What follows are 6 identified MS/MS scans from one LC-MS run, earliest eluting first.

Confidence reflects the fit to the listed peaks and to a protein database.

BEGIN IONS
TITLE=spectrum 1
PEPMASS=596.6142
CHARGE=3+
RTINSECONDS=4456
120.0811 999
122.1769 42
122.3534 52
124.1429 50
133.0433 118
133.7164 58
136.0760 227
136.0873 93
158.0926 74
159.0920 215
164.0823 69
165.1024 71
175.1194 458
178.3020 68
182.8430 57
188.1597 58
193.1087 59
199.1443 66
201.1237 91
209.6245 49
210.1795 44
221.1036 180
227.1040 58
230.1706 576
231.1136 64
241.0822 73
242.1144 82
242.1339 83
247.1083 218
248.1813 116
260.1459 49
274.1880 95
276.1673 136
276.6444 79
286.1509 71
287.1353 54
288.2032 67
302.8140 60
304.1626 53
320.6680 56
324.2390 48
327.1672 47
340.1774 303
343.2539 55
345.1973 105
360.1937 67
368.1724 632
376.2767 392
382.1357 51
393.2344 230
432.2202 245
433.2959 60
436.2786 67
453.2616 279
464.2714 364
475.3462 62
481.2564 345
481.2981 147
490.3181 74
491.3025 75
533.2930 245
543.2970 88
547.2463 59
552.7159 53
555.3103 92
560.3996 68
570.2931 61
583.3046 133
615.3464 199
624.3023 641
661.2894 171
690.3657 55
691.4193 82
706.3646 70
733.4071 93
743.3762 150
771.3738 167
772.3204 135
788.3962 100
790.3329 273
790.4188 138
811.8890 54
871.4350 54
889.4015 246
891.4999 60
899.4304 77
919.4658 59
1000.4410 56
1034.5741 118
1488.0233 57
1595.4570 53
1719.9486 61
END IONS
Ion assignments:
y1	175.1194
y2	304.1626
y3	432.2202
y4	547.2463
y5	661.2894
y6	790.3329
y7	889.4015
b1	393.2344
b2	464.2714
b3	624.3023
b4	771.3738
b5	899.4304
y1-NH3	158.0926
y2-H2O	286.1509
y2-NH3	287.1353
y6-H2O	772.3204
y8-NH3	1000.4410
a2	436.2786
a4	743.3762
a5	871.4350
Imm-F	120.0811
Imm-C(cam)	133.0433
Imm-Y	136.0760
tag ion	230.1706
Likeliest peptide: [TMT6plex]-YAC[Carbamidomethyl]FQVENDQER
Certainty: almost certain, 99%

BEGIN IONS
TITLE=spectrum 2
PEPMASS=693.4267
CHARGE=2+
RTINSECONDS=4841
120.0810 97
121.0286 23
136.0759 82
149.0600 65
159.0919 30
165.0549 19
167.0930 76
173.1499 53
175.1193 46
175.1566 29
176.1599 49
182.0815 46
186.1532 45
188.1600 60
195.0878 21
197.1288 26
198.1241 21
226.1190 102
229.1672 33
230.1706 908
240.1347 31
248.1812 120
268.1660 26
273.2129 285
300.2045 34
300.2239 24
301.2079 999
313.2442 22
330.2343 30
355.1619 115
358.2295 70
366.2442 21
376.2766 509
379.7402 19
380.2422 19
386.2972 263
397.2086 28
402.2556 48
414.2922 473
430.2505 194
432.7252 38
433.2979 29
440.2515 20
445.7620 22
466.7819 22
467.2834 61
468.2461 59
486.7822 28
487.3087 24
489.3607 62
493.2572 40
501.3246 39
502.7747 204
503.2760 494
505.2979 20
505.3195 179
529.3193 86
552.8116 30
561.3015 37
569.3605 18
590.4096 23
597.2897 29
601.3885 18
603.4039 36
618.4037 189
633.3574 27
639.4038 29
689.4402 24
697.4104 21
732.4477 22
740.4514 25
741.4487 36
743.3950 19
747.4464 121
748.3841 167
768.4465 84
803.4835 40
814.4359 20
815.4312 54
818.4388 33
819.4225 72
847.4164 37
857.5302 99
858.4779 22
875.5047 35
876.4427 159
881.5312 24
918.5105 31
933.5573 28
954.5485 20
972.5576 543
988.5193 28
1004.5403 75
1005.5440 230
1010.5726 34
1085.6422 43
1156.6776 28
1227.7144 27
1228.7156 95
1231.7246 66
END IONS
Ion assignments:
y1	376.2766
y2	505.3195
y3	618.4037
y4	689.4402
y6	857.5302
y8	1085.6422
b1	301.2079
b2	430.2505
b3	529.3193
b5	697.4104
b6	768.4465
b7	881.5312
b8	1010.5726
y2-H2O	487.3087
a1	273.2129
a2	402.2556
a3	501.3246
a6	740.4514
internal-PAA	240.1347
internal-VPA	268.1660
internal-EVPA	397.2086
tag ion	230.1706
Likeliest peptide: [TMT6plex]-AEVPAALEK[TMT6plex]
Certainty: almost certain, 99%
Further peaks fit a co-eluting peptide: [TMT6plex]-QFQDAGHFDAENIK[TMT6plex], charge 3, m/z 693.36; its peaks: y2 489.3607, b2 505.2979, y3 603.4039, b3 633.3574, y4 732.4477, b4 748.3841, y5 803.4835, b5 819.4225, b6 876.4427, y6 918.5105

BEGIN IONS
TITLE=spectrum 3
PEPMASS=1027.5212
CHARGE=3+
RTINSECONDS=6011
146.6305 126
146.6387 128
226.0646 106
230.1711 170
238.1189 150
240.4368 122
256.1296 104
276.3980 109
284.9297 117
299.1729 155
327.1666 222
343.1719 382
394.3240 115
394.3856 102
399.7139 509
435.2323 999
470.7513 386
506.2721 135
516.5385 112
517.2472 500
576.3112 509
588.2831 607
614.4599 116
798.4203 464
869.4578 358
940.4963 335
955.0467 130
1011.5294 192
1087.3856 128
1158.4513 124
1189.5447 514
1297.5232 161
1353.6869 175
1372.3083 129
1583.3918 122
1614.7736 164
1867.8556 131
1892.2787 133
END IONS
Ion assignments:
y6	576.3112
y12	1189.5447
y17	1614.7736
b3	517.2472
b4	588.2831
b6	798.4203
b7	869.4578
b8	940.4963
b9	1011.5294
b13	1353.6869
internal-PGT-H2O	238.1189
internal-PGT	256.1296
internal-AAGV	299.1729
internal-PGTA	327.1666
tag ion	230.1711
Likeliest peptide: [TMT6plex]-DGDAPLAAAAGVDLPGTAVPSGQEDATTAGR
Certainty: highly likely, 90%

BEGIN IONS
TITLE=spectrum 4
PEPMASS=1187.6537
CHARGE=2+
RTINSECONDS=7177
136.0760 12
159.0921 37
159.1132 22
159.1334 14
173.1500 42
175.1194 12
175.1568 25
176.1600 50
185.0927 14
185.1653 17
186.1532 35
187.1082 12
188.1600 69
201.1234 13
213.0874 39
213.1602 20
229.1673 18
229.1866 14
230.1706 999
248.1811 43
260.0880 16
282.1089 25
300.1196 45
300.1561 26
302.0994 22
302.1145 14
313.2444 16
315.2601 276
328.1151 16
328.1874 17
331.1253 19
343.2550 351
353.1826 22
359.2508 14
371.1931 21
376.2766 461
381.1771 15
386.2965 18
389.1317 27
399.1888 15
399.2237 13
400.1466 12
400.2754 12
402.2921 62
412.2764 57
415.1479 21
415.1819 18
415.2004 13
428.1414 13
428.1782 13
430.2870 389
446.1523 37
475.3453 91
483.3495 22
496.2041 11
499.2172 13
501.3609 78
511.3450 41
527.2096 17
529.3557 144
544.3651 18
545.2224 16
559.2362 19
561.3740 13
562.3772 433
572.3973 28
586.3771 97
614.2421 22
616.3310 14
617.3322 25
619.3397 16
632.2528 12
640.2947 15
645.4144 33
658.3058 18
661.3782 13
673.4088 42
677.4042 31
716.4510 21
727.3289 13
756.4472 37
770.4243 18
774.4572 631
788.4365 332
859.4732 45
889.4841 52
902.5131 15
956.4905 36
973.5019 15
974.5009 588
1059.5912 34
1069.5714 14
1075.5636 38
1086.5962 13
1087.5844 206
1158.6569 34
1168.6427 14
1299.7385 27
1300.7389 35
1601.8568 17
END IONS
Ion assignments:
y1	376.2766
y2	475.3453
y3	562.3772
y4	677.4042
y5	774.4572
y6	889.4841
y7	1075.5636
b1	343.2550
b2	430.2870
b3	529.3557
b4	586.3771
b5	673.4088
b6	788.4365
b7	859.4732
b8	974.5009
b9	1087.5844
b11	1299.7385
y1-NH3	359.2508
y3-H2O	544.3651
y5-H2O	756.4472
b2-H2O	412.2764
b3-H2O	511.3450
b6-H2O	770.4243
b8-H2O	956.4905
b9-H2O	1069.5714
b10-H2O	1168.6427
a1	315.2601
a2	402.2921
a3	501.3609
a5	645.4144
a9	1059.5912
internal-SV-CO	159.1132
internal-DP-CO	185.0927
internal-LV-CO	185.1653
internal-SV	187.1082
internal-DP	213.0874
internal-LV	213.1602
internal-GSD	260.0880
internal-PDS-H2O	282.1089
internal-PDS	300.1196
internal-ADL	300.1561
internal-DAD	302.0994
internal-WD	302.1145
internal-DPD	328.1151
internal-DLV	328.1874
internal-GSDA	331.1253
internal-SDAD	389.1317
internal-PDSV	399.1888
internal-ADLV	399.2237
internal-DPDS	415.1479
internal-DADL	415.1819
internal-IWD	415.2004
Imm-W	159.0921
tag ion	230.1706
b11 13C	1300.7389
Likeliest peptide: [TMT6plex]-ISVGSDADLVIWDPDSVK[TMT6plex]
Certainty: almost certain, 99%

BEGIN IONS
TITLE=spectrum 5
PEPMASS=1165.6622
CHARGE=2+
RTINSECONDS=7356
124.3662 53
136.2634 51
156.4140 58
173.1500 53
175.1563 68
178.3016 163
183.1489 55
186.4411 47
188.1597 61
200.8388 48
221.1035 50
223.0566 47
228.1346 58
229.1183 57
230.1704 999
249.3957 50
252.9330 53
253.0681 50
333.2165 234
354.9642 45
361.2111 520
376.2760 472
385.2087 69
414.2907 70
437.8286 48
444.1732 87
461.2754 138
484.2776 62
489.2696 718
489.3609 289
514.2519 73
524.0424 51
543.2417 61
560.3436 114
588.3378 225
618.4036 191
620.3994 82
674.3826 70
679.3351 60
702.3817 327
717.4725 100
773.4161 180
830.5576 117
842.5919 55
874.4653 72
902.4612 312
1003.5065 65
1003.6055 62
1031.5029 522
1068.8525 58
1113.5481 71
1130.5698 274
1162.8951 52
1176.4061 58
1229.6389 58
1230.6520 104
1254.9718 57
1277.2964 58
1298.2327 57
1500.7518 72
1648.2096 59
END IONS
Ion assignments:
y1	376.2760
y2	489.3609
y3	618.4036
y4	717.4725
y5	830.5576
b1	361.2111
b2	489.2696
b3	588.3378
b4	702.3817
b5	773.4161
b6	902.4612
b7	1031.5029
b8	1130.5698
b9	1229.6389
b12	1500.7518
b8-NH3	1113.5481
a1	333.2165
a2	461.2754
a3	560.3436
a4	674.3826
a6	874.4653
a7	1003.5065
internal-QV	228.1346
internal-EV	229.1183
internal-VGDL	385.2087
internal-NAEE	444.1732
tag ion	230.1704
Likeliest peptide: [TMT6plex]-MQVNAEEVVVGDLVEIK[TMT6plex]
Certainty: almost certain, 99%

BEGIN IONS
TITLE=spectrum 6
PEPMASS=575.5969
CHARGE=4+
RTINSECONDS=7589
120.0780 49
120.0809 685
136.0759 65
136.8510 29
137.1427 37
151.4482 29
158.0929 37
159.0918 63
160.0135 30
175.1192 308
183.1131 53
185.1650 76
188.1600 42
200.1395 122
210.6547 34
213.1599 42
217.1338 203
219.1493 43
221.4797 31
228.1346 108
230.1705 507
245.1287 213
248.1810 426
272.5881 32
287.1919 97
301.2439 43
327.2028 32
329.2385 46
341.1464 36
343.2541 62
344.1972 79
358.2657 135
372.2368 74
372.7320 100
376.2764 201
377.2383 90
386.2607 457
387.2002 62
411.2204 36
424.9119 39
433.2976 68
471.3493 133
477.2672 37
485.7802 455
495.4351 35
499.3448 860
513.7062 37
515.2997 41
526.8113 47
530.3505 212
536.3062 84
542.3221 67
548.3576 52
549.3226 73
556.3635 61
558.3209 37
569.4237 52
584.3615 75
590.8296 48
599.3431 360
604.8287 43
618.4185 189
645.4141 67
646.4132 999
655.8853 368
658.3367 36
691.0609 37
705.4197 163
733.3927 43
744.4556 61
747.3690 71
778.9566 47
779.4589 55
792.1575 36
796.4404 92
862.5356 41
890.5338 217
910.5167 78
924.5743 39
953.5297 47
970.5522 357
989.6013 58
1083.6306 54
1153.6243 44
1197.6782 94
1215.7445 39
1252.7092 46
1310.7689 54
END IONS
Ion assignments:
y1	175.1192
y3	387.2002
y4	744.4556
y4 2+	372.7320
y6	970.5522
y6 2+	485.7802
y7	1083.6306
y7 2+	542.3221
y8	1197.6782
y8 2+	599.3431
y9	1310.7689
y9 2+	655.8853
y10 2+	705.4197
y11 2+	778.9566
b1	287.1919
b2	386.2607
b3	499.3448
b4	646.4132
b6	890.5338
b7	989.6013
y1-NH3	158.0929
y6-NH3	953.5297
y6-NH3 2+	477.2672
y8-NH3 2+	590.8296
a2	358.2657
a3	471.3493
a4	618.4185
a6	862.5356
internal-VL-CO	185.1650
internal-LN-CO	200.1395
internal-VL	213.1599
internal-FP-CO	217.1338
internal-LN	228.1346
internal-FP	245.1287
internal-VLN	327.2028
internal-PFV	344.1972
internal-PEK[TMT6plex]	584.3615
internal-PEK[TMT6plex]PD	796.4404
Imm-F	120.0809
tag ion	230.1705
y11 2+ 13C	779.4589
Likeliest peptide: [TMT6plex]-GVLFPFVLNLPEK[TMT6plex]PDR
Certainty: almost certain, 99%

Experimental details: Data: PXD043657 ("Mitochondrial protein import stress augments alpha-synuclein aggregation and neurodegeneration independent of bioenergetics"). Taxon: Mus musculus. Mouse model of Parkinson disease expressing A53T alpha-synuclein was compared with the same model carrying a mild mitochondrial protein import clogger (Ant1 mutant). Detergent-insoluble fractions of spinal cord were analysed by TMT proteomics to find co-aggregating mitochondrial proteins. Conditions of this sample: material: spinal cord, Triton X-100 insoluble fraction; extract: 0.5% Triton X-100 insoluble fraction. The proteins had been digested by trypsin. Mass spectrometer used: Orbitrap Fusion Lumos.